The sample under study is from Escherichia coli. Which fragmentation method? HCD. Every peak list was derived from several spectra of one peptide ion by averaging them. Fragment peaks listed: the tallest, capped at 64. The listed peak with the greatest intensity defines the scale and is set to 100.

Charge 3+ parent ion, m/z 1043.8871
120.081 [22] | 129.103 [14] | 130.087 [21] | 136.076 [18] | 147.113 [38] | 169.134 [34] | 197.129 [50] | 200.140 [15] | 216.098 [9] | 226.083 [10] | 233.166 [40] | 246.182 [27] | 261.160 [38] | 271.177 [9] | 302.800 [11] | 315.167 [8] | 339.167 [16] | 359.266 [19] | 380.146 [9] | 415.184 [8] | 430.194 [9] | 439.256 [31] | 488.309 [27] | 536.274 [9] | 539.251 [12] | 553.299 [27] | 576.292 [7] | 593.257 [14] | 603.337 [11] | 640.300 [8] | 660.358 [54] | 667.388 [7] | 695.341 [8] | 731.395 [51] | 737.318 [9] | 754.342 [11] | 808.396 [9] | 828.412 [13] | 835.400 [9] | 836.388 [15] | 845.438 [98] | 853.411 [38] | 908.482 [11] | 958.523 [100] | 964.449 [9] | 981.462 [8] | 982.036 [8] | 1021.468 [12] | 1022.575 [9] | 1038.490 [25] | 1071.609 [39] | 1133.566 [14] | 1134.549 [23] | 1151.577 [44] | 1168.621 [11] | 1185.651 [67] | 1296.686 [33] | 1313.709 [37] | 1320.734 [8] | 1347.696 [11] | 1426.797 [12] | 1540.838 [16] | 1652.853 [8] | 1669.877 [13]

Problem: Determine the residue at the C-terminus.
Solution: Lysine [K].

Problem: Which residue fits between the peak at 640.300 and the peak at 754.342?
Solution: The spacing comes out at 114.042. That corresponds to asparagine (N), residue mass 114.043.

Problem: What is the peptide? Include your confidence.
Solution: FLYDTNVGAGLPVIENLQNLLNAGDELVK
Reliability: near certain

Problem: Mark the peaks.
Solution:
imm(F)	120.081
y(1)-H2O	129.103
y(1)-NH3	130.087
imm(Y)	136.076
y(1)	147.113
int. PV-CO	169.134
int. PV	197.129
int. TN	216.098
a(2)	233.166
y(2)	246.182
b(2)	261.160
int. TNV	315.167
y(3)	359.266
int. YDT	380.146
int. GDEL	415.184
int. DTNV	430.194
int. PVIE	439.256
y(4)	488.309
b(4)	539.251
int. PVIEN	553.299
y(5)	603.337
b(5)	640.300
y(6)	660.358
y(7)	731.395
b(6)-NH3	737.318
b(6)	754.342
y(8)-NH3	828.412
b(7)-H2O	835.400
b(7)-NH3	836.388
y(8)	845.438
b(7)	853.411
y(9)	958.523
b(9)-NH3	964.449
b(9)	981.462
b(10)-NH3	1021.468
b(10)	1038.490
y(10)	1071.609
b(11)-H2O	1133.566
b(11)-NH3	1134.549
b(11)	1151.577
y(11)-NH3	1168.621
y(11)	1185.651
y(12)-NH3	1296.686
y(12)	1313.709
b(13)	1347.696
y(13)	1426.797
y(14)	1540.838
y(15)-NH3	1652.853
y(15)	1669.877

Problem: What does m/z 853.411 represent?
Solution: m/z 853.411 = b(7); the first 7 residues (FLYDTNV), charge 1+.

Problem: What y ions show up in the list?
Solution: y1, y2, y3, y4, y5, y6, y7, y8, y9, y10, y11, y12, y13, y14 and y15.

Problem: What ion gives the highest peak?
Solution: You are looking at y(9) at m/z 958.523, which corresponds to the last 9 residues (LNAGDELVK), charge 1+.